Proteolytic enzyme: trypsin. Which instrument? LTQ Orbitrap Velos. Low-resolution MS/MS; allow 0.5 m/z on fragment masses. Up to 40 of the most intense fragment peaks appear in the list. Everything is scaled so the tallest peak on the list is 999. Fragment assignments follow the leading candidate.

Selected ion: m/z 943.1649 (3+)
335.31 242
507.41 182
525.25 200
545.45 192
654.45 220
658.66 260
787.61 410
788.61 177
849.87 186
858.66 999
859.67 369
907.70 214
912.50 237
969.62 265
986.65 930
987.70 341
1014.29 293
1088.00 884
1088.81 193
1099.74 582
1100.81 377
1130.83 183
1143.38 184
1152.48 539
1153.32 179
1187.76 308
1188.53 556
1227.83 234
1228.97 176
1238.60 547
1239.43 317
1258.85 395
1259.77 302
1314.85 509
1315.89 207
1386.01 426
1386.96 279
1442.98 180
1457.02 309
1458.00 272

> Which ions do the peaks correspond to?
b3-H2O (335.31), b5-H2O (507.41), b5 (525.25), y4 (545.45), b6 (654.45), y5 (658.66), y6 (787.61), y6 iso1 (788.61), y15^2 (849.87), y7 (858.66), y7 iso1 (859.67), b8-H2O or b17-H2O^2 (912.50), y8-NH3 (969.62), y8 (986.65), y8 iso1 (987.70), y18^2 (1014.29), y19^2 (1088.00), y9 (1099.74), y9 iso1 (1100.81), b10 (1130.83), y20-H2O^2 (1143.38), y20^2 (1152.48), y21^2 (1187.76), y10 (1227.83), y10 iso1 (1228.97), y22^2 (1238.60), b11 (1258.85), b11 iso1 (1259.77), y11 (1314.85), y11 iso1 (1315.89), y12 (1386.01), y12 iso1 (1386.96), b13 (1442.98), y13 (1457.02), y13 iso1 (1458.00)

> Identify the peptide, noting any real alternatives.
1) (pyro)-QKLTAEFEEAQLAASQLQAELEKLR - 0.99

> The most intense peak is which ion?
The peak at m/z 858.66 is assigned to y7, which represents the last 7 residues (AELEKLR), charge 1+.

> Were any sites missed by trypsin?
2 (after K2 and K23).

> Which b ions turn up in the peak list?
b5, b6, b10, b11 and b13.